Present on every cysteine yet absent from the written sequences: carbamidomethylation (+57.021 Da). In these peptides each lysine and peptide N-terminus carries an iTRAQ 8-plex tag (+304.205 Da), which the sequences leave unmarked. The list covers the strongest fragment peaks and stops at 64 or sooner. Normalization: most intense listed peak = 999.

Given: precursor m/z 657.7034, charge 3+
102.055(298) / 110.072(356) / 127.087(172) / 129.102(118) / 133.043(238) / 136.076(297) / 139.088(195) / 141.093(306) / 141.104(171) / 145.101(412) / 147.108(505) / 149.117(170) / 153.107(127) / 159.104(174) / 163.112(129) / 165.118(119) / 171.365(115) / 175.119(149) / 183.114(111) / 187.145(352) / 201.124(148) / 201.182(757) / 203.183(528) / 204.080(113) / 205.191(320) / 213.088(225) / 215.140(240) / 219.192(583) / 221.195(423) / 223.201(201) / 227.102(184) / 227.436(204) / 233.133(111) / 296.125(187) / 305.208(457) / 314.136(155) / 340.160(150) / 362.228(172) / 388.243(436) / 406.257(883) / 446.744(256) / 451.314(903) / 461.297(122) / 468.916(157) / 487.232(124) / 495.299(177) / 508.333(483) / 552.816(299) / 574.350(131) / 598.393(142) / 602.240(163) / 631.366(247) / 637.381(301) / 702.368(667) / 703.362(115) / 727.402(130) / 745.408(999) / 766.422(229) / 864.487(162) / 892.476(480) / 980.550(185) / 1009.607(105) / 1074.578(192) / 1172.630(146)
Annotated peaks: y1 = 451.314 | y2 = 508.333 | y3 = 637.381 | y4 = 766.422 | y6 = 980.550 | b1 = 406.257 | b3 = 574.350 | b4 = 631.366 | b5 = 745.408 | b6 = 892.476 | b5-H2O = 727.402 | b8-H2O = 1074.578 | internal-PAGN = 340.160 | imm. E = 102.055 | intact tag = 305.208
Proposed peptide: TPAGNFVTLEEGK (0.99)
Formula: C74[13C]14H143N21[15N]2O27
Precursor error: -2.6 ppm
Explained intensity: 34%
Residues whose order the peaks leave open: P2-A3, T8-L9

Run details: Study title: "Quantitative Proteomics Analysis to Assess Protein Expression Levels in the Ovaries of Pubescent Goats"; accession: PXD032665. Source organism: Capra hircus. Recorded for this sample: strain: Anhui white goat; material: ovary; itraq mix: prepubertal and pubertal ovaries. Peptides were produced with trypsin as the protease. Instrument of acquisition: Q Exactive HF.